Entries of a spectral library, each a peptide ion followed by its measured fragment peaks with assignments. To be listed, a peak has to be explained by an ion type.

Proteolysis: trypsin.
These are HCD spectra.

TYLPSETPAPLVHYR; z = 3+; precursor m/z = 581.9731
136.08 434 "immonium Y"
175.12 181 "y1"
237.12 1000 "a2"
265.12 297 "b2"
296.12 149 "internal PSE-H2O"
314.14 76 "internal PSE"
338.18 107 "y2"
392.73 89 "y6++"
415.18 71 "internal PSET"
458.22 58 "y3-NH3"
475.24 87 "y3"
574.31 95 "y4"
784.45 197 "y6"
855.49 60 "y7"
952.54 310 "y8"
Confidence: 99%